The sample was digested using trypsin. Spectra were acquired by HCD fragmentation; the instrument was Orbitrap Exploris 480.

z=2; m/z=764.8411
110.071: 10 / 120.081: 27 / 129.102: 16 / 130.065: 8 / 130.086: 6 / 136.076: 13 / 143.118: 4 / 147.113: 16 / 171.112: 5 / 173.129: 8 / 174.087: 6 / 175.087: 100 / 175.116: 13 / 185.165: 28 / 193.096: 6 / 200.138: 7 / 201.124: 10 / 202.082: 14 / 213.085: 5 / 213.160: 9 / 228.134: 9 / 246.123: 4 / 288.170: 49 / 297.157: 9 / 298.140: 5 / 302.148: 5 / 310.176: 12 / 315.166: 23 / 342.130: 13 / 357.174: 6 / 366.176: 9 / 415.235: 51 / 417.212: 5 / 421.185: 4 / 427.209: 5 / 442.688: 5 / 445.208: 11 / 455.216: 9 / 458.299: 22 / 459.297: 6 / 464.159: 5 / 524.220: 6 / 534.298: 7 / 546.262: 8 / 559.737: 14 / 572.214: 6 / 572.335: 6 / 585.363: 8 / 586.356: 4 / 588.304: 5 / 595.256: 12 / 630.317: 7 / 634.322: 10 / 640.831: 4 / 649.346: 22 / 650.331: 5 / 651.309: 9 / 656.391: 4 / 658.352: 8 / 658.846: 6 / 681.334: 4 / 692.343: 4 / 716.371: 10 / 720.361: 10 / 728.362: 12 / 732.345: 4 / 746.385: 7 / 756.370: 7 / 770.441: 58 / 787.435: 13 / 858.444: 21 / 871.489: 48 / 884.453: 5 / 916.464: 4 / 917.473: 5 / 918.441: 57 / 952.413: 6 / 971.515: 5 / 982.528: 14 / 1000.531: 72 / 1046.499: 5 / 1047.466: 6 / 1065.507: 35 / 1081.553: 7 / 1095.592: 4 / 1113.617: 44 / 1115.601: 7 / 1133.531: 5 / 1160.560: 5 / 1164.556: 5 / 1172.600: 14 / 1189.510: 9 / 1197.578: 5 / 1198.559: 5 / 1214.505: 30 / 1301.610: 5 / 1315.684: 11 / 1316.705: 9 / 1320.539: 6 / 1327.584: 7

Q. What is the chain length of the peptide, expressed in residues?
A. It contains 13 residues.

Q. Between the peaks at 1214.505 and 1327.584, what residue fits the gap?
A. Delta = 113.079; match: leucine or isoleucine (L/I) (residue mass 113.084).

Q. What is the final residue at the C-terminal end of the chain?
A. K = lysine.

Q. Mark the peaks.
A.
120.081,immonium F
129.102,y1-18
130.086,y1-17
147.113,y1
174.087,a2
202.082,b2
297.157,b3-18
298.140,b3-17
315.166,b3
464.159,b4
692.343,y6
918.441,y8
1065.507,y9
1214.505,y10
1327.584,y11

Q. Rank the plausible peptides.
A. NSLC[Methylthio]FPEDTEISK
Assignment confidence: very high, 99%

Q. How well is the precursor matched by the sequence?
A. That is an error of +6.0 ppm, since the calculated m/z is 764.8365.

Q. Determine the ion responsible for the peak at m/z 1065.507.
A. Peak m/z 1065.507 -> y9: the last 9 residues (FPEDTEISK), charge 1+.

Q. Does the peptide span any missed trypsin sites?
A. No missed sites.

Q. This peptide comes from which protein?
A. Rho-associated protein kinase 2 (Rock2, Q62868), residues 311 to 323.